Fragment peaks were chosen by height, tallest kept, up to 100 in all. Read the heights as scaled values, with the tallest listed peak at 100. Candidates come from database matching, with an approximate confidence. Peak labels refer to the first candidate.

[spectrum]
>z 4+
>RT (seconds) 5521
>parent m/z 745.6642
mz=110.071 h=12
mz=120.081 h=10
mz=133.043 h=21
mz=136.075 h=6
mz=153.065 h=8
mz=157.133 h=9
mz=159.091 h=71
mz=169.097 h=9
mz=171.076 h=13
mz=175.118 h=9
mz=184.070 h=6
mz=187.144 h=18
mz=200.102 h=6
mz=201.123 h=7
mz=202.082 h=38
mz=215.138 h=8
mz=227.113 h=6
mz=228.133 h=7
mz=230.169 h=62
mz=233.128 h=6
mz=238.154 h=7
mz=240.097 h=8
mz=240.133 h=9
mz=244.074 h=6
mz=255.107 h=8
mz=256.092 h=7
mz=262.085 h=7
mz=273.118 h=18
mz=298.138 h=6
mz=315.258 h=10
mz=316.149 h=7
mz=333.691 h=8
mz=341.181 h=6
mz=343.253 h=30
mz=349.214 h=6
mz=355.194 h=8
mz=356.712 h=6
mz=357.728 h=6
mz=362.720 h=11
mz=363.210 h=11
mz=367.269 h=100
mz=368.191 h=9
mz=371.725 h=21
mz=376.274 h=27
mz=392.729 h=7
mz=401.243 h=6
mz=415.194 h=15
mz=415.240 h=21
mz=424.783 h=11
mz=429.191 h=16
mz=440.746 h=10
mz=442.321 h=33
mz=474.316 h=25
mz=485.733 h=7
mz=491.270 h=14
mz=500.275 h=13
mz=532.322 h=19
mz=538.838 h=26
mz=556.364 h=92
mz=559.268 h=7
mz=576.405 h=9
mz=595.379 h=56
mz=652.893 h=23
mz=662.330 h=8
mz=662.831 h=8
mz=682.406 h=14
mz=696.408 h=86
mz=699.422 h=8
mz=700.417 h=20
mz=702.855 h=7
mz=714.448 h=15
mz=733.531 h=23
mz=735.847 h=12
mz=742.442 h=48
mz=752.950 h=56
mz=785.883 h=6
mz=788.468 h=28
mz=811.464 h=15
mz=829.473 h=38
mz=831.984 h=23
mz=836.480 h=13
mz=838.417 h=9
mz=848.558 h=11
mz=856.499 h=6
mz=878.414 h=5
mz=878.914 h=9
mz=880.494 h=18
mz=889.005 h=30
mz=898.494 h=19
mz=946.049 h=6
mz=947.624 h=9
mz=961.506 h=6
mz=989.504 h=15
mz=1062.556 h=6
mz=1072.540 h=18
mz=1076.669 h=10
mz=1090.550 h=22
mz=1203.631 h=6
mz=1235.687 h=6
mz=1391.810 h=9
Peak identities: 376.274: y1+ +K(+229.16) | 733.531: y2+ +K(+229.16) | 367.269: y2++ | 848.558: y3+ +D | 424.783: y3++ | 947.624: y4+ +V | 474.316: y4++ | 1076.669: y5+ +E | 538.838: y5++ | 595.379: y6++ +I | 652.893: y7++ +D | 1391.810: y8+ +S | 696.408: y8++ | 752.950: y9++ +I | 788.468: y10++ +A | 831.984: y11++ +S | 889.005: y12++ +N | 343.253: b1+ +(+229.16)-L | 442.321: b2+ +V | 556.364: b3+ +N | 742.442: b4+ +W | 829.473: b5+ +S | 989.504: b6+ +C(+57.02) | 1090.550: b7+ +T | 1203.631: b8+ +L | 880.494: y12-NH3++ | 811.464: b5-H2O+ | 1072.540: b7-H2O+ | 315.258: a1+ | 714.448: a4+ | 961.506: a6+ | 1062.556: a7+ | 184.070: internal NS-H2O | 187.144: internal TL-CO | 201.123: internal IS | 202.082: internal NS | 215.138: internal TL | 228.133: internal LN | 244.074: internal C(+57.02)T-H2O | 255.107: internal NSA-H2O | 262.085: internal C(+57.02)T | 273.118: internal NSA | 298.138: internal ISD-H2O | 316.149: internal ISD | 133.043: immonium C(cam) | 159.091: immonium W | 230.169: intact tag
Putative peptide: (+229.16)-LVNWSC(+57.02)TLNSAISDIEVDK(+229.16)K(+229.16)
Confidence: 99%
PTMs: a TMT 6/10/11-plex tag on the N-terminus, carbamidomethylation on C6, a TMT 6/10/11-plex tag on K19 and a TMT 6/10/11-plex tag on K20; Precursor error: -2.6 ppm; Intensity explained: 70%; From protein: Valine--tRNA ligase (Vars1, Q9Z1Q9); Neutral mass: 2978.628 Da; Order taken from the database: none

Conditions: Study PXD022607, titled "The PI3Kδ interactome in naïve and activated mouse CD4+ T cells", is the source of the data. Species of origin: Mus musculus. Recorded for this sample: material: CD4+ T cell blasts; extract: streptavidin affinity purification; mixed: p110δ-AviTag vs control pull-down, unstimulated vs TCR-stimulated. The protease used was trypsin. Tandem mass spectra were obtained on Q Exactive Plus by means of HCD fragmentation.